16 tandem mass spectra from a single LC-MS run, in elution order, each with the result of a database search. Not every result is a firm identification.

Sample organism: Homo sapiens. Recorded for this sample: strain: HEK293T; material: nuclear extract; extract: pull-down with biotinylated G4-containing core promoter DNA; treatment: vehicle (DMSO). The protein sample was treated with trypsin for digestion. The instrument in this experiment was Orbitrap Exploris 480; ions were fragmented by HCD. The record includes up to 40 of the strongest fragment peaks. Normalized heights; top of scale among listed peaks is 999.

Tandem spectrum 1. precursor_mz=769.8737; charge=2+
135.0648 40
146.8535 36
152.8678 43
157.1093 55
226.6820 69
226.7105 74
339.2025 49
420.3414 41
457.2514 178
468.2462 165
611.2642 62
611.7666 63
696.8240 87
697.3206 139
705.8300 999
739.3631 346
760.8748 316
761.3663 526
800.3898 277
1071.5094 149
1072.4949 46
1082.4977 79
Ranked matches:
1. RKGDEVDGVDEVAK + a sodium ion in place of a proton (+21.982 Da) (site open) (prob. 0.40)
Neutral mass: 1537.733 Da
Annotated peaks:
m/z 468.2462: y4+
m/z 739.3631: y7+ +GVD
m/z 1082.4977: y10+ +EVD
m/z 457.2514: b4+
m/z 800.3898: b7+ +EVD
m/z 1071.5094: b10+ +GVD
m/z 611.7666: b11++ +E(+21.98)
m/z 696.8240: b13++ +VA
m/z 760.8748: parent-H2O++
m/z 761.3663: parent-NH3++
m/z 697.3206: b13++ isotope

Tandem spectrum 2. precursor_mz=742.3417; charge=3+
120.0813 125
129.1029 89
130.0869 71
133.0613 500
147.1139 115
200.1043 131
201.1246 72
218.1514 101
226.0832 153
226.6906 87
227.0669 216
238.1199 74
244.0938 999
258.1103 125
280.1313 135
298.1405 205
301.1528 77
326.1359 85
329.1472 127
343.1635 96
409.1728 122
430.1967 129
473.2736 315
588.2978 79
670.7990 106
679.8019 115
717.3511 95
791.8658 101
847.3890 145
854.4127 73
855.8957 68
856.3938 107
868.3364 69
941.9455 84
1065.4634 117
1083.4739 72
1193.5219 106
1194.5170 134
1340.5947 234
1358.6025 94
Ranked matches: unknown
Neutral mass: 2224.003 Da

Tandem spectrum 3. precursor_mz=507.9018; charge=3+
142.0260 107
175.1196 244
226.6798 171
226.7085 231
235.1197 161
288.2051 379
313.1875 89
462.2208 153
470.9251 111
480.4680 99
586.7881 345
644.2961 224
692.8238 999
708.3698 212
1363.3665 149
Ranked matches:
1. HPDVEVDGFSELR with a sodium ion in place of a proton (+21.982 Da) (unlocalised) (prob. 0.90)
Neutral mass: 1520.684 Da
Annotated peaks:
m/z 175.1196: y1+ +R
m/z 288.2051: y2+ +L
m/z 708.3698: y6+
m/z 586.7881: y10++
m/z 644.2961: y11++ +D
m/z 692.8238: y12++ +P
m/z 462.2208: y12+++
m/z 235.1197: b2+ +HP

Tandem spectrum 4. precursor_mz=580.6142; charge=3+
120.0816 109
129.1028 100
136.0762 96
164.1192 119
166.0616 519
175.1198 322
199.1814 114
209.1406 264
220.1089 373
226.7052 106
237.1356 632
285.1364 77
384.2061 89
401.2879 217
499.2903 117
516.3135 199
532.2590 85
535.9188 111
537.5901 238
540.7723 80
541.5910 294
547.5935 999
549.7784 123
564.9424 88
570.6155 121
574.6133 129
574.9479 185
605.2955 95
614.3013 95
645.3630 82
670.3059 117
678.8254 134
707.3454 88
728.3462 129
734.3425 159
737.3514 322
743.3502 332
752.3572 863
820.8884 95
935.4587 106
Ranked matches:
1. VHFEESSKLEDLLR with a calcium ion in place of two protons (+37.947 Da) (unlocalised) (prob. 0.90)
Neutral mass: 1738.821 Da
Annotated peaks:
m/z 175.1198: y1+ +R
m/z 401.2879: y3+ +LL
m/z 516.3135: y4+ +D
m/z 645.3630: y5+ +E
m/z 614.3013: y10++
m/z 678.8254: y11++ +E
m/z 752.3572: y12++ +F
m/z 820.8884: y13++ +H
m/z 547.5935: y13+++
m/z 237.1356: b2+ +VH
m/z 384.2061: b3+ +F
m/z 499.2903: y4-NH3+
m/z 605.2955: y10-H2O++
m/z 670.3059: y11-NH3++
m/z 743.3502: y12-H2O++
m/z 209.1406: a2+
m/z 574.6133: parent-H2O+++
m/z 574.9479: parent-NH3+++
m/z 285.1364: HF internal
m/z 120.0816: immonium F

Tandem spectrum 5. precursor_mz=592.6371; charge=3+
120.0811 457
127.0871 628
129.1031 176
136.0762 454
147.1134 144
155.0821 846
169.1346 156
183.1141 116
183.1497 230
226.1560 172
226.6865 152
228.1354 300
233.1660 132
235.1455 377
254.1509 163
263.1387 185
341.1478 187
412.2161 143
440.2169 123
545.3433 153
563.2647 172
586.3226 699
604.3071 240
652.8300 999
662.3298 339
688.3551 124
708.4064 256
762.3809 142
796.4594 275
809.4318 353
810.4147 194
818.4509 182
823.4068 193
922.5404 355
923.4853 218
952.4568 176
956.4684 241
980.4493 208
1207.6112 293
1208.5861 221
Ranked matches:
1. GPVFAPPYEPLPENVK with a sodium ion in place of a proton (+21.982 Da); the site is not settled (prob. 0.90)
Neutral mass: 1774.889 Da
Annotated peaks:
m/z 147.1134: y1+ +K
m/z 586.3226: y5+
m/z 796.4594: y7+ +PL
m/z 1207.6112: y10+ +PYE(+21.98)
m/z 604.3071: y10++
m/z 652.8300: y11++ +P
m/z 688.3551: y12++ +A
m/z 155.0821: b2+ +GP
m/z 254.1509: b3+ +V
m/z 980.4493: b9+
m/z 129.1031: y1-H2O+
m/z 127.0871: a2+
m/z 226.1560: a3+
m/z 952.4568: a9+
m/z 341.1478: PEN internal
m/z 440.2169: PENV internal
m/z 120.0811: immonium F
m/z 136.0762: immonium Y

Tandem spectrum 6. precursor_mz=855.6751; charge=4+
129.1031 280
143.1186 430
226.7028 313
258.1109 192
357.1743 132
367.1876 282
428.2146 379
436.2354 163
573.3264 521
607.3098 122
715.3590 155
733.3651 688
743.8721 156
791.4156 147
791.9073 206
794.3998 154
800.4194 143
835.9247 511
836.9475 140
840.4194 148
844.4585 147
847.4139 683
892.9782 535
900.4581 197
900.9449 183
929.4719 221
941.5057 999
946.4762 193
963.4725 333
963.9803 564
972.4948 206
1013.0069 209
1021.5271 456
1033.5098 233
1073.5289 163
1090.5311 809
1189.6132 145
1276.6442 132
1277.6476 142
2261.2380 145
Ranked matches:
1. LKTEQGGAH(+57.02)FSVSSLAEGSVTSVGSVNPAENFR (prob. 0.20)
2. (+57.02)-LKTEQGGAHFSVSSLAEGSVTSVGSVNPAENFR (prob. 0.05)
Too few site-determining ions to place the modification firmly.
Neutral mass: 3418.671 Da
Annotated peaks (best match):
m/z 436.2354: y3+ +NFR
m/z 733.3651: y6+ +PAE
m/z 367.1876: y6++
m/z 847.4139: y7+ +N
m/z 946.4762: y8+ +V
m/z 1033.5098: y9+ +S
m/z 1090.5311: y10+ +G
m/z 1189.6132: y11+ +V
m/z 1276.6442: y12+ +S
m/z 607.3098: b11++
m/z 743.8721: b14++ +VSS
m/z 800.4194: b15++ +L
m/z 835.9247: b16++ +A
m/z 900.4581: b17++ +E
m/z 972.4948: b19++ +GS
m/z 715.3590: b21+++ +VT
m/z 929.4719: y8-NH3+
m/z 1073.5289: y10-NH3+
m/z 791.4156: b15-H2O++
m/z 791.9073: b15-NH3++
m/z 963.4725: b19-H2O++
m/z 963.9803: b19-NH3++
m/z 1013.0069: b20-H2O++
m/z 258.1109: EQ internal
m/z 1277.6476: y12+ isotope

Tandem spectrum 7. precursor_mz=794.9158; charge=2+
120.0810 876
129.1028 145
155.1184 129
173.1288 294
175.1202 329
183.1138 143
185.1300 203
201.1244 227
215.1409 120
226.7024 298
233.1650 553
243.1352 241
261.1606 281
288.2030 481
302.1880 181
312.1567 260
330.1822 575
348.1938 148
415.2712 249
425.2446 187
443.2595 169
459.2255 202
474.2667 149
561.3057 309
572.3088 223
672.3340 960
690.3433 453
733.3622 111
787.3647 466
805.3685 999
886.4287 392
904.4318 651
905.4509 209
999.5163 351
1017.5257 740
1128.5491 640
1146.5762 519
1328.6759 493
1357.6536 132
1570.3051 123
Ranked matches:
1. LFSLE(-18.01)LVDESGEIR (prob. 0.50)
2. LFSLELVD(-18.01)ESGEIR (prob. 0.25)
3. LFS(-18.01)LELVDESGEIR (prob. 0.05)
4. LFSLELVDE(-18.01)SGEIR (prob. 0.05)
Too few site-determining ions to place the modification firmly.
Neutral mass: 1587.817 Da
Annotated peaks (best match):
m/z 175.1202: y1+ +R
m/z 288.2030: y2+ +I
m/z 474.2667: y4+ +GE
m/z 561.3057: y5+ +S
m/z 690.3433: y6+ +E
m/z 805.3685: y7+ +D
m/z 904.4318: y8+ +V
m/z 1017.5257: y9+ +L
m/z 1128.5491: y10+ +E(-18.01)
m/z 1328.6759: y12+ +SL
m/z 261.1606: b2+ +LF
m/z 348.1938: b3+ +S
m/z 572.3088: b5+ +LE(-18.01)
m/z 672.3340: y6-H2O+
m/z 787.3647: y7-H2O+
m/z 886.4287: y8-H2O+
m/z 999.5163: y9-H2O+
m/z 330.1822: b3-H2O+
m/z 443.2595: b4-H2O+
m/z 233.1650: a2+
m/z 173.1288: SL-CO internal
m/z 183.1138: SL-H2O internal
m/z 201.1244: SL internal
m/z 215.1409: EI-CO internal
m/z 243.1352: EI internal
m/z 312.1567: SLE(-18.01) internal
m/z 459.2255: FSLE(-18.01) internal
m/z 120.0810: immonium F

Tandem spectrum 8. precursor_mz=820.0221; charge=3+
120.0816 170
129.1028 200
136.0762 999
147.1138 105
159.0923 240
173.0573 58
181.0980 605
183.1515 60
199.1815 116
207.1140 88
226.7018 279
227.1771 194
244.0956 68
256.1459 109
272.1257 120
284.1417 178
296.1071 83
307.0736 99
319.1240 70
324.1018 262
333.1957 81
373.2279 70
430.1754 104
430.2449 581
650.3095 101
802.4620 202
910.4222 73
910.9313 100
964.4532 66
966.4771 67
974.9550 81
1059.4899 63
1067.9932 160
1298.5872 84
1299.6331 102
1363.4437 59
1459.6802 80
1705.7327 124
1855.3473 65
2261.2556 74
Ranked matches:
1. YC(+57.02)WENFVYNDNEPFKPWK with a sodium ion in place of a proton (+21.982 Da); the site is not settled (prob. 0.40)
Neutral mass: 2457.044 Da
Annotated peaks:
m/z 147.1138: y1+ +K
m/z 333.1957: y2+ +W
m/z 430.2449: y3+ +P
m/z 802.4620: y6+ +PFK
m/z 1459.6802: y11+
m/z 910.4222: y14++ +NFV
m/z 974.9550: y15++ +E
m/z 1067.9932: y16++ +W
m/z 324.1018: b2+ +YC(+57.02)
m/z 129.1028: y1-H2O+
m/z 207.1140: y3-NH3++
m/z 1059.4899: y16-NH3++
m/z 296.1071: a2+
m/z 244.0956: EN internal
m/z 256.1459: PW-CO internal
m/z 284.1417: PW internal
m/z 373.2279: PFK internal
m/z 430.1754: WEN internal
m/z 120.0816: immonium F
m/z 136.0762: immonium Y
m/z 159.0923: immonium W
m/z 910.9313: y14++ isotope

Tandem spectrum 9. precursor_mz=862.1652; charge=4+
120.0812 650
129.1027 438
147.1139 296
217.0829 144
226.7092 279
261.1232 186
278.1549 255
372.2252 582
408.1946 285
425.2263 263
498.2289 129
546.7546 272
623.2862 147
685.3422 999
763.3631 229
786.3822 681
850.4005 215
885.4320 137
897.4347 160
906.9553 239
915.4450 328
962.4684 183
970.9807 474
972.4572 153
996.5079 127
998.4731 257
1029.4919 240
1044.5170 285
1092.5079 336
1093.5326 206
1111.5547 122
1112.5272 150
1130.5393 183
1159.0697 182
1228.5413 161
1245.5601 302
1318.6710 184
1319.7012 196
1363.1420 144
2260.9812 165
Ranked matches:
1. KASFEEASNQLIN(+0.98)HIEQFLDTNETPYFMK (prob. 0.85)
Error: +3.9 ppm
Intensity explained: 78%
Bond coverage: 16 of 28
Neutral mass: 3444.632 Da
Stretches of unproven order: K1-A7, N9-Q10, N13-E16, P25-Y26
Annotated peaks:
m/z 147.1139: y1+ +K
m/z 278.1549: y2+ +M
m/z 425.2263: y3+ +F
m/z 685.3422: y5+ +PY
m/z 786.3822: y6+ +T
m/z 915.4450: y7+ +E
m/z 1029.4919: y8+ +N
m/z 1130.5393: y9+ +T
m/z 1245.5601: y10+ +D
m/z 623.2862: y10++
m/z 763.3631: b7+
m/z 850.4005: b8+ +S
m/z 1092.5079: b10+ +NQ
m/z 546.7546: b10++
m/z 1318.6710: b12+ +LI
m/z 906.9553: b16++
m/z 970.9807: b17++ +Q
m/z 1044.5170: b18++ +F
m/z 129.1027: y1-H2O+
m/z 261.1232: y2-NH3+
m/z 408.1946: y3-NH3+
m/z 897.4347: y7-H2O+
m/z 1112.5272: y9-H2O+
m/z 1228.5413: y10-NH3+
m/z 998.4731: y16-NH3++
m/z 962.4684: b17-NH3++
m/z 217.0829: DT internal
m/z 120.0812: immonium F

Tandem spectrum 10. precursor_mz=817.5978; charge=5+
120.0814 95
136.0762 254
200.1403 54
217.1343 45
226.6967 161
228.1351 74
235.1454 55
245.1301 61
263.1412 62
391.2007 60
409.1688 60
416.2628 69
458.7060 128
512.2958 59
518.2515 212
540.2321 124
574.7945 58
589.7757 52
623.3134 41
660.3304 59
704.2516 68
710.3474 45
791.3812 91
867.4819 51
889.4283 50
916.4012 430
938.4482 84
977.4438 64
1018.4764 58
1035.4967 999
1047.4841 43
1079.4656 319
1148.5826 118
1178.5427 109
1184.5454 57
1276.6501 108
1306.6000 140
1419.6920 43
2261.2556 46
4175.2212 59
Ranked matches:
1. QVFAENKDEIALVLFGTDGTDNPLSGGDQYQNITVHR plus a sodium ion in place of a proton (+21.982 Da), site not determined (prob. 0.40)
Neutral mass: 4082.953 Da
Annotated peaks:
m/z 512.2958: y4+
m/z 867.4819: y7+ +QNI
m/z 228.1351: b2+ +QV
m/z 623.3134: b11++
m/z 200.1403: a2+
m/z 120.0814: immonium F
m/z 136.0762: immonium Y

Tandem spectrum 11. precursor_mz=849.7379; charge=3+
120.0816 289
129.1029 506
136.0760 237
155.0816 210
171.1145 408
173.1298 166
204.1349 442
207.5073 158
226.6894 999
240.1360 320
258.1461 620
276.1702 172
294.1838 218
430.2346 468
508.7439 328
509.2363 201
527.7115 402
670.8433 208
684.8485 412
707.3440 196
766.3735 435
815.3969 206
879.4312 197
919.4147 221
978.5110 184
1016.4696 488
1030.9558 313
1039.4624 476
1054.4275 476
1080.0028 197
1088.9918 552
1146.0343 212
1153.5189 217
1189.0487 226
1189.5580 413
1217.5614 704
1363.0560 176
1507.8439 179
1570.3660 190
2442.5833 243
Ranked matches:
1. LGSLVDEFKELVYPPDYNPEGK and a calcium ion in place of two protons (+37.947 Da), position not fixed by the fragments (prob. 0.90)
Neutral mass: 2546.192 Da
Annotated peaks:
m/z 204.1349: y2+ +GK
m/z 430.2346: y4+ +PE
m/z 707.3440: y6+ +YN
m/z 919.4147: y8+ +PD
m/z 1016.4696: y9+ +P
m/z 508.7439: y9++
m/z 1039.4624: y17++
m/z 1088.9918: y18++ +V
m/z 1189.0487: y20++ +SL
m/z 1217.5614: y21++ +G
m/z 171.1145: b2+ +LG
m/z 258.1461: b3+ +S
m/z 684.8485: b12++
m/z 766.3735: b13++ +Y
m/z 129.1029: y1-H2O+
m/z 1030.9558: y17-NH3++
m/z 1080.0028: y18-H2O++
m/z 240.1360: b3-H2O+
m/z 276.1702: FK internal
m/z 120.0816: immonium F
m/z 136.0760: immonium Y
m/z 1189.5580: y20++ isotope

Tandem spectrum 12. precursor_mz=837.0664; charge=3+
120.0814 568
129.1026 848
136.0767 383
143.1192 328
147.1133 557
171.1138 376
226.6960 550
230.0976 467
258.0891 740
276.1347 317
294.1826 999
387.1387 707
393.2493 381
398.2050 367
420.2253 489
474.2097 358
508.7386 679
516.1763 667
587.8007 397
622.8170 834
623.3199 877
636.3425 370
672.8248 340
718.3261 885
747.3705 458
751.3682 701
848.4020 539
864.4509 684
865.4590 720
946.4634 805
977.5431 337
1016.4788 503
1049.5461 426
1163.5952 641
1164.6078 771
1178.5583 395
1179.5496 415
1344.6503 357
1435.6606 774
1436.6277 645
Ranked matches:
1. VADGMVFGALLPC(+57.02)EEC(+57.02)S(-18.01)GQLVFK (prob. 0.20)
2. VADGMVFGALLPC(+57.02)E(-18.01)EC(+57.02)SGQLVFK (prob. 0.10)
3. VADGMVFGALLPC(+57.02)EE(-18.01)C(+57.02)SGQLVFK (prob. 0.10)
Too few site-determining ions to place the modification firmly.
Neutral mass: 2508.177 Da
Annotated peaks (best match):
m/z 147.1133: y1+ +K
m/z 294.1826: y2+ +F
m/z 393.2493: y3+ +V
m/z 1178.5583: y10+
m/z 718.3261: y12++ +PC(+57.02)
m/z 171.1138: b2+ +VA
m/z 474.2097: b5+ +DGM
m/z 848.4020: b9+
m/z 129.1026: y1-H2O+
m/z 143.1192: a2+
m/z 276.1347: FGA internal
m/z 387.1387: PC(+57.02)E internal
m/z 516.1763: PC(+57.02)EE internal
m/z 120.0814: immonium F

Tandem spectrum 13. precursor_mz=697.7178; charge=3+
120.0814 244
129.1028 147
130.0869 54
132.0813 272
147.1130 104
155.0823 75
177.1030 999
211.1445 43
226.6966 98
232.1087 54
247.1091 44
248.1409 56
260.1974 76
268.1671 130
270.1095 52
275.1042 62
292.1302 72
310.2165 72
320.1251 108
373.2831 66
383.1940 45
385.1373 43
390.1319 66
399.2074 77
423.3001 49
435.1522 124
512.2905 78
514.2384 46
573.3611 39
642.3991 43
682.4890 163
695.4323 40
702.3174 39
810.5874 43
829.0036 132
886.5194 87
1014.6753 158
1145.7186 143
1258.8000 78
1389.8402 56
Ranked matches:
1. (+57.02)-FDDPGLMLMGFKPLVLLK (prob. 0.60)
2. FD(+57.02)DPGLMLMGFKPLVLLK (prob. 0.10)
Too few site-determining ions to place the modification firmly.
Neutral mass: 2090.132 Da
Annotated peaks (best match):
m/z 147.1130: y1+ +K
m/z 260.1974: y2+ +L
m/z 373.2831: y3+ +L
m/z 682.4890: y6+ +PLV
m/z 810.5874: y7+ +K
m/z 1014.6753: y9+ +GF
m/z 1145.7186: y10+ +M
m/z 573.3611: y10++
m/z 1258.8000: y11+ +L
m/z 1389.8402: y12+ +M
m/z 829.0036: y15++ +PGL
m/z 886.5194: y16++ +D
m/z 320.1251: b2+ +(+57.02)-FD
m/z 435.1522: b3+ +D
m/z 702.3174: b6+ +PGL
m/z 129.1028: y1-H2O+
m/z 130.0869: y1-NH3+
m/z 177.1030: a1+
m/z 292.1302: a2+
m/z 155.0823: PG internal
m/z 211.1445: PL internal
m/z 268.1671: PGL internal
m/z 270.1095: DPG internal
m/z 310.2165: PLV internal
m/z 383.1940: DPGL internal
m/z 385.1373: DDPG internal
m/z 399.2074: PGLM internal
m/z 423.3001: PLVL internal
m/z 512.2905: PGLML internal
m/z 120.0814: immonium F

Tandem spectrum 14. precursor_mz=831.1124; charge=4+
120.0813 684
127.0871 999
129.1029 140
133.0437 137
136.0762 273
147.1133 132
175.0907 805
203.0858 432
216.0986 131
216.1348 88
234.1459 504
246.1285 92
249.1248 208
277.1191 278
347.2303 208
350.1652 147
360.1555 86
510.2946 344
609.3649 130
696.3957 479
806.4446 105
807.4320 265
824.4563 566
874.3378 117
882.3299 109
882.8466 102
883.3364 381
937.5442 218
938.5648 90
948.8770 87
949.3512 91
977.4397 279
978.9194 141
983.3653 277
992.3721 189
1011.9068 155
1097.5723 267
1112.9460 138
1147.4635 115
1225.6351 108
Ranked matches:
1. AMFESQSEDELTPFDMSIQC(+57.02)IQSVYISK plus a calcium ion in place of two protons (+37.947 Da), site not determined (prob. 0.40)
Neutral mass: 3320.420 Da
Annotated peaks:
m/z 147.1133: y1+ +K
m/z 234.1459: y2+ +S
m/z 347.2303: y3+ +I
m/z 510.2946: y4+ +Y
m/z 609.3649: y5+ +V
m/z 696.3957: y6+ +S
m/z 824.4563: y7+ +Q
m/z 937.5442: y8+ +I
m/z 1097.5723: y9+ +C(+57.02)
m/z 1225.6351: y10+ +Q
m/z 977.4397: y16++
m/z 203.0858: b2+ +AM
m/z 129.1029: y1-H2O+
m/z 216.1348: y2-H2O+
m/z 806.4446: y7-H2O+
m/z 807.4320: y7-NH3+
m/z 175.0907: a2+
m/z 216.0986: SQ internal
m/z 249.1248: FE-CO internal
m/z 277.1191: FE internal
m/z 120.0813: immonium F
m/z 133.0437: immonium C(cam)
m/z 136.0762: immonium Y

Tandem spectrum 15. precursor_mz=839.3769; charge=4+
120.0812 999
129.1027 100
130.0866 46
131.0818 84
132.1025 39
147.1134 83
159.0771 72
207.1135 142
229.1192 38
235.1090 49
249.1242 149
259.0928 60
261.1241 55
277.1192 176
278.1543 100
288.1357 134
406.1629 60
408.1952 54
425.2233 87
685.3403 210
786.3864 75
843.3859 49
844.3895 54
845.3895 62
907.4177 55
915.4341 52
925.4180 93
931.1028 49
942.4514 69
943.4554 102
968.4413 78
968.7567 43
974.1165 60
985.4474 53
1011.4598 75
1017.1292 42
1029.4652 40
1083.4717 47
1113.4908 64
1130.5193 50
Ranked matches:
1. ASFEEASNQLINHIEQFLDTNETPYFMK, carrying a calcium ion in place of two protons (+37.947 Da) at an undetermined site (prob. 0.90)
Neutral mass: 3353.478 Da
Annotated peaks:
m/z 147.1134: y1+ +K
m/z 278.1543: y2+ +M
m/z 425.2233: y3+ +F
m/z 685.3403: y5+ +PY
m/z 786.3864: y6+ +T
m/z 915.4341: y7+ +E
m/z 1029.4652: y8+ +N
m/z 1130.5193: y9+ +T
m/z 907.4177: y22+++
m/z 931.1028: y23+++ +A
m/z 974.1165: y24+++ +E
m/z 1017.1292: y25+++ +E
m/z 159.0771: b2+ +AS
m/z 925.4180: b16++
m/z 129.1027: y1-H2O+
m/z 130.0866: y1-NH3+
m/z 261.1241: y2-NH3+
m/z 408.1952: y3-NH3+
m/z 1011.4598: y8-H2O+
m/z 1113.4908: y9-NH3+
m/z 288.1357: b3-H2O+
m/z 131.0818: a2+
m/z 207.1135: SF-CO internal
m/z 229.1192: LD internal
m/z 235.1090: SF internal
m/z 249.1242: FE-CO internal
m/z 259.0928: EE internal
m/z 277.1192: FE internal
m/z 406.1629: FEE internal
m/z 120.0812: immonium F

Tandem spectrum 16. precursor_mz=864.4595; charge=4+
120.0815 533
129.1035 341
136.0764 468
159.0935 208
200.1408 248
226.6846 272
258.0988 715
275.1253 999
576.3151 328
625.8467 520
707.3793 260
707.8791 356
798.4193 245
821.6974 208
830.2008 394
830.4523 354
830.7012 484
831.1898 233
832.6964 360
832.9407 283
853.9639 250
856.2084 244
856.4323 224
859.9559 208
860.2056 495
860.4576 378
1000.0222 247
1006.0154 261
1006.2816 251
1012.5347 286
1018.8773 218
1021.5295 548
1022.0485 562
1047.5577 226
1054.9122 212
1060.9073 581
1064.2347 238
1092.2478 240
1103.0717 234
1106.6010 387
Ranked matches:
1. HHYLRPSLFVYPEESLVIGSSTLFSALLIK + a potassium ion in place of a proton (+37.956 Da) (site open) (prob. 0.40)
Neutral mass: 3453.809 Da
Annotated peaks:
m/z 1021.5295: y19++
m/z 1103.0717: y20++ +Y
m/z 1060.9073: y28+++
m/z 1106.6010: y29+++ +H
m/z 830.2008: y29++++
m/z 275.1253: b2+ +HH
m/z 707.3793: b5+ +YLR
m/z 576.3151: b9++
m/z 625.8467: b10++ +V
m/z 129.1035: y1-H2O+
m/z 1012.5347: y19-H2O++
m/z 859.9559: parent-H2O++++
m/z 860.2056: parent-NH3++++
m/z 120.0815: immonium F
m/z 136.0764: immonium Y
m/z 830.4523: y29++++ isotope
m/z 830.7012: y29++++ 2nd isotope
m/z 860.4576: parent-NH3++++ isotope